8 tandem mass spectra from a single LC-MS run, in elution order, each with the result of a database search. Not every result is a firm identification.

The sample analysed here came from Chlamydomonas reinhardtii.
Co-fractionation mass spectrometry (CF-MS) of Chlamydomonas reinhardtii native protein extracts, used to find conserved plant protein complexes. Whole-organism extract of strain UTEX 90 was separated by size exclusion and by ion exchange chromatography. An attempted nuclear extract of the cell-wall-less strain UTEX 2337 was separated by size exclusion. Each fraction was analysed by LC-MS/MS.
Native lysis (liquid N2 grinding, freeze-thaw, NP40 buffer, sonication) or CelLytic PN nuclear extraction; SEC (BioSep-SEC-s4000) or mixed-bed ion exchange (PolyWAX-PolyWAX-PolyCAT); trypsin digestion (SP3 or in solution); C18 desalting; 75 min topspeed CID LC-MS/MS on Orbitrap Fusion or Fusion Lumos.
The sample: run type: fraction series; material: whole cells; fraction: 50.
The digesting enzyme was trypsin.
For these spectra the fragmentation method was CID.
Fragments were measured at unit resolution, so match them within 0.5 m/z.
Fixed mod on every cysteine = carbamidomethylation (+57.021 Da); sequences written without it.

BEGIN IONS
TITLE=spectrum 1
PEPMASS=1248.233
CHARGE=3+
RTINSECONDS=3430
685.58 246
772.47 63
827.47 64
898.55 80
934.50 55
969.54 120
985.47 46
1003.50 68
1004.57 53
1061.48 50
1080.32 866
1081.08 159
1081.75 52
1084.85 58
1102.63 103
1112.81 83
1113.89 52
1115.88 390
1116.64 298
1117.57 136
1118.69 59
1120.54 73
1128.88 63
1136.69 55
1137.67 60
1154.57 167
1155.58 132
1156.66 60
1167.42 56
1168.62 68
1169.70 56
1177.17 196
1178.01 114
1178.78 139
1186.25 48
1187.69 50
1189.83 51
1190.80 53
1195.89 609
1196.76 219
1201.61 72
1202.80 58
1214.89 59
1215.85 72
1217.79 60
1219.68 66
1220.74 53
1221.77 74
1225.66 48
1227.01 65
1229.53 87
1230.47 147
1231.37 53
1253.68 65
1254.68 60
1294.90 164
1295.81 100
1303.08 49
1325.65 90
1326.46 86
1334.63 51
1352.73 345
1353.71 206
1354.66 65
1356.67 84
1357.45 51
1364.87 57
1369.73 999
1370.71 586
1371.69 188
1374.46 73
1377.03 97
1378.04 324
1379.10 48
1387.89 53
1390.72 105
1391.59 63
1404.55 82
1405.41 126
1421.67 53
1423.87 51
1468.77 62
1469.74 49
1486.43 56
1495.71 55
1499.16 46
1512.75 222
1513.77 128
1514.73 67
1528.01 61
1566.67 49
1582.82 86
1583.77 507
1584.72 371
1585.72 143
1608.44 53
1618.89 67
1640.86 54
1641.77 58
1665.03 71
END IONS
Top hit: GQVELDEYGYVVCAPGTCSTSVPGVFAAGDVMDYK at M+1, 90%
Peaks accounted for: {"y13": 1369.73, "y21++": 1080.32, "y23++": 1195.89, "y13 13C": 1370.71, "b14": 1583.77, "y22++": 1115.88, "b14 13C": 1584.72, "b12": 1352.73, "y13++": 685.58, "b13": 1512.75, "b12 13C": 1353.71, "b10": 1154.57, "y25++": 1294.90, "b10 13C": 1155.58, "b13 13C": 1513.77, "y9": 969.54, "y27++": 1404.55, "y8": 898.55, "b11": 1253.68, "y7": 827.47, "y14": 1468.77, "y28++": 1486.43, "b13-NH3": 1495.71, "b8": 934.50, "y30++": 1608.44, "y14 13C": 1469.74}

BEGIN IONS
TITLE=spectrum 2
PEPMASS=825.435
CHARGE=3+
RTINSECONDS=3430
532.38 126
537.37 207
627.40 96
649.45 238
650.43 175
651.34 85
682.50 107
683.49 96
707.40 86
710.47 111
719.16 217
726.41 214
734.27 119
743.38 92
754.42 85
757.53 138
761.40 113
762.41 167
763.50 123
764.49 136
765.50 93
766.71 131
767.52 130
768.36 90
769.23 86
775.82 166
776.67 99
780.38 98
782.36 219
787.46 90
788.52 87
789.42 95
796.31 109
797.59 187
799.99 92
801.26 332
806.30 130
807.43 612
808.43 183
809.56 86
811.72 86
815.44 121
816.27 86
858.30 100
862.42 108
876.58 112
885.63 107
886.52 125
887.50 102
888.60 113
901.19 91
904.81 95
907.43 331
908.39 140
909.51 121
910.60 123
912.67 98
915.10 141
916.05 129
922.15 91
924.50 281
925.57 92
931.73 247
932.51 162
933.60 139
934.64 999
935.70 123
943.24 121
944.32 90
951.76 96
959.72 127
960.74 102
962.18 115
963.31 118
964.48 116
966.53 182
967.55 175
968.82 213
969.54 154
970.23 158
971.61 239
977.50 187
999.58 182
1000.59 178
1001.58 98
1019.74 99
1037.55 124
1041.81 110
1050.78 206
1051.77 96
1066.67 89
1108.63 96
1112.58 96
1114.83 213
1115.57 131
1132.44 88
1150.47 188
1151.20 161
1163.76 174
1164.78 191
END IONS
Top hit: LQESLSLSHAVSIALCNLYQAR at M+1, 99%
Peaks accounted for: {"y7-NH3": 907.43, "y7": 924.50, "b14++": 719.16, "b20++": 1114.83, "y4": 537.37, "b19++": 1050.78, "y7-NH3 13C": 908.39, "y6": 764.49, "y8": 1037.55, "b17++": 912.67, "y9": 1108.63, "y7 13C": 925.57, "b10": 1066.67}

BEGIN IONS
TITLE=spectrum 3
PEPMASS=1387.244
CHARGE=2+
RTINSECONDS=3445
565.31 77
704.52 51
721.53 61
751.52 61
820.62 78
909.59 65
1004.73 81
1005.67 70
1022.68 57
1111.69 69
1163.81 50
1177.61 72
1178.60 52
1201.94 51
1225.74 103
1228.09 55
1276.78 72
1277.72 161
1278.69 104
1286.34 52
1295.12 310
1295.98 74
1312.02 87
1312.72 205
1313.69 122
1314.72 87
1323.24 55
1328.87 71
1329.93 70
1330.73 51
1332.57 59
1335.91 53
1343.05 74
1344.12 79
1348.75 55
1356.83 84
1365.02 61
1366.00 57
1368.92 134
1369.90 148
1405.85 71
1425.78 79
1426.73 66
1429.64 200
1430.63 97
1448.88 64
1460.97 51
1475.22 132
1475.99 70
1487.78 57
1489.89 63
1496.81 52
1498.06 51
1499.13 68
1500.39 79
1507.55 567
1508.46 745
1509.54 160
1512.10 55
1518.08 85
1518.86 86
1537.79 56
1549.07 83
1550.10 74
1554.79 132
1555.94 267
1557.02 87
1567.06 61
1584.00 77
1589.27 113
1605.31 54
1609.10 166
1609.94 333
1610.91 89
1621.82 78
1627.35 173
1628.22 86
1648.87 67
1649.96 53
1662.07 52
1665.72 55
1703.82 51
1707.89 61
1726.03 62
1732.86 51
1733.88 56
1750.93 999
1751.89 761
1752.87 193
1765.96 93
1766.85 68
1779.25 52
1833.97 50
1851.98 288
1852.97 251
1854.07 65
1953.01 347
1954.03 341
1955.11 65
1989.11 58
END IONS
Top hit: ALPLNLVVTTPVELSNSDSASVGLYGR at M+1, 99%
Peaks accounted for: {"y17": 1750.93, "y17 13C": 1751.89, "y19": 1953.01, "y19 13C": 1954.03, "y25++": 1295.12, "y18": 1851.98, "y18 13C": 1852.97, "y13": 1312.72, "y15": 1554.79, "y13 13C": 1313.69, "y12": 1225.74, "b10-H2O": 1004.73, "y14": 1425.78, "b8": 820.62, "y5": 565.31, "y11": 1111.69, "y14 13C": 1426.73, "y9": 909.59, "y7": 751.52, "b7": 721.53, "b10": 1022.68, "y15-NH3": 1537.79, "b16": 1662.07, "b14": 1460.97, "b7-NH3": 704.52, "y17-H2O": 1732.86, "y18-H2O": 1833.97}

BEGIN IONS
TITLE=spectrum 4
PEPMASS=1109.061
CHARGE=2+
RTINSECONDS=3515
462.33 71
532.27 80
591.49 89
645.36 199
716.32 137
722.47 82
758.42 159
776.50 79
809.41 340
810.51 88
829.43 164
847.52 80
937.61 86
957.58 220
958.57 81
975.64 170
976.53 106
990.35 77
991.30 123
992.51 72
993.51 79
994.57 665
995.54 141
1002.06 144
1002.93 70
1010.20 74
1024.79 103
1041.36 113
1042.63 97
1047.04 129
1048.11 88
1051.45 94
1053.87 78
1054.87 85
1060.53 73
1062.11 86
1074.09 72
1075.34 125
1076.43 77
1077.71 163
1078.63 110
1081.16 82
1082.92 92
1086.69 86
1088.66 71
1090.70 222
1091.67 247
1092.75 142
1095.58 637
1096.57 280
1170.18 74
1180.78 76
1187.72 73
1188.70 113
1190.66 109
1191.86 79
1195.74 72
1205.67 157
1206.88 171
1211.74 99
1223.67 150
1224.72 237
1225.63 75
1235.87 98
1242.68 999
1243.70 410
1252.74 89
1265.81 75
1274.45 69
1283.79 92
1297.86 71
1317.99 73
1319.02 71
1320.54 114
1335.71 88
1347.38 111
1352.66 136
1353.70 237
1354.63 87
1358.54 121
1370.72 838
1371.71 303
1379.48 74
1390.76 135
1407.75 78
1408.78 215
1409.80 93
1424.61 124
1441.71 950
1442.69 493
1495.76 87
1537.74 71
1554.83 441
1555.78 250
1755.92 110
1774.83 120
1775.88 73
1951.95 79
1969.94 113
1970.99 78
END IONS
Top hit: LTLN(+0.98)GYLAQFTGQSMETITK, 90%
Peaks accounted for: {"y11": 1242.68, "y13": 1441.71, "y12": 1370.72, "y9": 994.57, "y10": 1095.58, "y13 13C": 1442.69, "y14": 1554.83, "y11 13C": 1243.70, "y7": 809.41, "y12 13C": 1371.71, "y10 13C": 1096.57, "y14 13C": 1555.78, "y12-NH3": 1353.70, "b9-H2O": 957.58, "b13": 1408.78, "b6-H2O": 645.36, "b9": 975.64, "b8-H2O": 829.43, "b7-H2O": 758.42, "b11-H2O": 1205.67, "b11": 1223.67, "y18++": 1002.06, "y9 13C": 995.54, "y12-H2O": 1352.66, "b13-H2O": 1390.76, "y16": 1774.83, "b18": 1969.94, "b16": 1755.92, "b13 13C": 1409.80, "y5": 591.49, "a12": 1252.74, "y7 13C": 810.51, "b14": 1495.76, "y12-NH3 13C": 1354.63, "y8": 937.61, "y6": 722.47, "b8": 847.52, "b7": 776.50, "b18-H2O": 1951.95, "b18 13C": 1970.99, "y16 13C": 1775.88, "a11": 1195.74, "y14-NH3": 1537.74, "y4": 462.33}

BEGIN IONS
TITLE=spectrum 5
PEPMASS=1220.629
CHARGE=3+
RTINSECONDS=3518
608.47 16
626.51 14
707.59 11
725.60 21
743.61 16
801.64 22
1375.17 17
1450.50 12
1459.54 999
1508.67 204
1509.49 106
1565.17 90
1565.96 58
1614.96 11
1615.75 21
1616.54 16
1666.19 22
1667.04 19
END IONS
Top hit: SIQTTLVPAGGATVVEFDCPVPGN(+0.98)FTLLDHSIFR, 55%
Peaks accounted for: {"y27++": 1459.54, "y28++": 1508.67, "y29++": 1565.17, "y31++": 1666.19, "b7-H2O": 725.60, "y30++": 1615.75}

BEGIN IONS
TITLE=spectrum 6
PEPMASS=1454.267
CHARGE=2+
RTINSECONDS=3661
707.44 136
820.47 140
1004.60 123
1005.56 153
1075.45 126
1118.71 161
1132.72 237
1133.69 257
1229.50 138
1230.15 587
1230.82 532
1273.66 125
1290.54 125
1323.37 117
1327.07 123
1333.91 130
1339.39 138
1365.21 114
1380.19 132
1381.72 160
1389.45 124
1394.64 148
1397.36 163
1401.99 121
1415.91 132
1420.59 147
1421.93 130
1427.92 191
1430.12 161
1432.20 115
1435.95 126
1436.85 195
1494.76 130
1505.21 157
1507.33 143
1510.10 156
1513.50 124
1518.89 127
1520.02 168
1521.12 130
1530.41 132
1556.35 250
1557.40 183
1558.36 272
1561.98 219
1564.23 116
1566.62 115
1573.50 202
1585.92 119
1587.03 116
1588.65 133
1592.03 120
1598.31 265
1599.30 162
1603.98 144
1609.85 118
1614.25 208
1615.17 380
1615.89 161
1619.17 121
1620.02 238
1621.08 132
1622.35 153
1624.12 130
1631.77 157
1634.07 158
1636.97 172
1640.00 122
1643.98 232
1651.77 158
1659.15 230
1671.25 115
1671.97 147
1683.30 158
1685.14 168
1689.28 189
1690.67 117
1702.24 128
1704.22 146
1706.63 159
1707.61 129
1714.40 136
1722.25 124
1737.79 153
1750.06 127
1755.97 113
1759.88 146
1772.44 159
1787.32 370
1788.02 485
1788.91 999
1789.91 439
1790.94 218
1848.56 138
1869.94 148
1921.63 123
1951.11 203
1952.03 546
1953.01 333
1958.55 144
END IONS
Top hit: NVLSAGISGGVYPTEQSIGALALAITSCR at M+2, 50%
Peaks accounted for: {"y17": 1788.02, "y11": 1132.72, "y18": 1951.11, "b12": 1118.71, "y7": 820.47, "y6": 707.44, "y9": 1004.60, "b18-H2O": 1755.97}

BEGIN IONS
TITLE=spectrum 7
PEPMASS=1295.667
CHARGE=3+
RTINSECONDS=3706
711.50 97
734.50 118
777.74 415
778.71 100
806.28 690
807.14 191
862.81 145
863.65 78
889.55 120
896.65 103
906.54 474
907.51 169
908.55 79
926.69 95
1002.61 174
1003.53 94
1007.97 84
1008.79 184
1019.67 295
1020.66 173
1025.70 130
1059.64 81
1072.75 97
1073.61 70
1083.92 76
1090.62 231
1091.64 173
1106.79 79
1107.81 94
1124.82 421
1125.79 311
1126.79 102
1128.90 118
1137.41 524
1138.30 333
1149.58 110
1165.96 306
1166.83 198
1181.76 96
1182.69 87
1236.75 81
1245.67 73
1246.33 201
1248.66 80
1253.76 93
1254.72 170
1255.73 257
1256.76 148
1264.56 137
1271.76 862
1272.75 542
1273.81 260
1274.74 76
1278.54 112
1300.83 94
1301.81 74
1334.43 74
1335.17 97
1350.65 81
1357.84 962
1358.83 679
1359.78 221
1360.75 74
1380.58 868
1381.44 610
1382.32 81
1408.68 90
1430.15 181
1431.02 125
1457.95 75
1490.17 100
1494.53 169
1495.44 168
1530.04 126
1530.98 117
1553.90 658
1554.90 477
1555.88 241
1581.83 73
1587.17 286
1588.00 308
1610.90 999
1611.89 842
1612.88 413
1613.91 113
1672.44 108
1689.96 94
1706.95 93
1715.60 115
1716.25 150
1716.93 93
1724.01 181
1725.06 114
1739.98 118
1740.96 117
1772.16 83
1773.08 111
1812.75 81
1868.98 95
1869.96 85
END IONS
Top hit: AGLVISGINAEVM(+15.99)PGQWEYQIGPVGPLALGDEVMLSR at M+2, 45% / AGLVISGINAEVM(+15.99)PGQ(+0.98)WEYQIGPVGPLALGDEVMLSR at M+1, 40% / AGLVISGINAEVM(+15.99)PGQWEYQ(+0.98)IGPVGPLALGDEVMLSR at M+1, 10%
The extra dalton could be deamidation or an isotope peak.
Peaks accounted for for the first candidate: {"y16": 1610.90, "y13": 1357.84, "y25++": 1380.58, "b13": 1271.76, "y16 13C": 1611.89, "y16++": 806.28, "y13 13C": 1358.83, "y15 or b16": 1553.90, "b13 13C": 1272.75, "b21++": 1137.41, "y8": 906.54, "b12": 1124.82, "y15++ or b16++": 777.74, "b12 13C": 1125.79, "y21++ or b22++": 1165.96, "y9": 1019.67, "y29++": 1587.17, "y10": 1090.62, "y17": 1724.01, "y26++": 1430.15, "y9-NH3": 1002.61, "y9 13C": 1020.66, "y10 13C": 1091.64, "b13-NH3 or b24-H2O++": 1254.72, "y8 13C": 907.51, "y27++": 1494.53, "y17++": 862.81, "b11": 1025.70, "y28++": 1530.04, "y6": 734.50, "b17": 1739.98, "b17 13C": 1740.96, "y32++": 1715.60, "y17 13C": 1725.06, "b10": 896.65, "y20++": 1072.75, "b8": 711.50, "y18++": 926.69, "b18": 1868.98, "y9-NH3 13C": 1003.53, "y12": 1300.83, "b13-H2O": 1253.76, "b18 13C": 1869.96, "y33++": 1772.16, "b12-H2O": 1106.79, "y12 13C": 1301.81}

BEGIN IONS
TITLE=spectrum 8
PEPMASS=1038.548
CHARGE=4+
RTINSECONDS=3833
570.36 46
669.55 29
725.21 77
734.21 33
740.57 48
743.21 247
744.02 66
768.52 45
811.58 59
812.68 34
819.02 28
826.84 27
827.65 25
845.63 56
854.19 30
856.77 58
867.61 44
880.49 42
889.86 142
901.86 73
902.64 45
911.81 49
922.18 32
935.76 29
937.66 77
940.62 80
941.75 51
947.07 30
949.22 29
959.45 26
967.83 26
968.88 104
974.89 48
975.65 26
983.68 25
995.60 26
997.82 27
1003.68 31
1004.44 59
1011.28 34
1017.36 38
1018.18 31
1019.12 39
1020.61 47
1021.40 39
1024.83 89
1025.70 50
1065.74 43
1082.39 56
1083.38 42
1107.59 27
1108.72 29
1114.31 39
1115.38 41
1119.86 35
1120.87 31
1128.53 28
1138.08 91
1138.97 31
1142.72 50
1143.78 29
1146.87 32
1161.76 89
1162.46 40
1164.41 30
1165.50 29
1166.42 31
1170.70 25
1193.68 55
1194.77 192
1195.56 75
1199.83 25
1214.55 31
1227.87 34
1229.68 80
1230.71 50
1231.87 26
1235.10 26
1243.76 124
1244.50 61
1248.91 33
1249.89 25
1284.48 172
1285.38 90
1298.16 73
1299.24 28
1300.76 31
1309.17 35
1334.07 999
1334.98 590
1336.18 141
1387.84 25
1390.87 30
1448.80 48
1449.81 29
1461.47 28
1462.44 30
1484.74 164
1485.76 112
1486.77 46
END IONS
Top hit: AVVEGELDKICHEILDLLDKYLVPSASTTEAAVFYLK at M+1, 99%
Peaks accounted for: {"b23++": 1334.07, "y14++": 743.21, "b33+++": 1194.77, "b22++": 1284.48, "y14": 1484.74, "b23+++": 889.86, "b34+++": 1243.76, "y14 13C": 1485.76, "b31+++ or b20-NH3++": 1138.08, "b18++": 1024.83, "y8": 940.62, "y11": 1229.68, "y7": 811.58, "y8 13C": 941.75, "y10": 1142.72, "y11 13C": 1230.71, "y6": 740.57, "y4": 570.36, "y7 13C": 812.68, "b11": 1214.55, "y12": 1300.76, "y5": 669.55, "y10 13C": 1143.78, "y13": 1387.84}